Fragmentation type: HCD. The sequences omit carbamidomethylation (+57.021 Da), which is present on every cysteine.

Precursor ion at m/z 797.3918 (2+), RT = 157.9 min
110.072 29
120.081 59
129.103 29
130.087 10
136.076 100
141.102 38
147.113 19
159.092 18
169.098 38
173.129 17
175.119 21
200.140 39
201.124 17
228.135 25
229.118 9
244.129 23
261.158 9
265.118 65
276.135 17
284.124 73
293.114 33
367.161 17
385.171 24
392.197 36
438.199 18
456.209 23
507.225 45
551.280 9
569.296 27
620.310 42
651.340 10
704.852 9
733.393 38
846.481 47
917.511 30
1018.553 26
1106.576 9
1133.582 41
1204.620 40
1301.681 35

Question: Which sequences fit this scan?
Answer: {"YEPADTALLLDNMK": "highly likely"}

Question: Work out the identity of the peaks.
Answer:
129.103,y1-H2O
130.087,y1-NH3
136.076,imm(Y)
141.102,internal PA-CO
147.113,y1
169.098,internal PA
201.124,internal LD-CO
229.118,internal LD
265.118,a2
284.124,internal PAD
293.114,b2
385.171,internal PADT
392.197,y3
456.209,internal PADTA
507.225,y4
569.296,internal PADTAL
620.310,y5
651.340,y12++
733.393,y6
846.481,y7
917.511,y8
1018.553,y9
1133.582,y10
1204.620,y11
1301.681,y12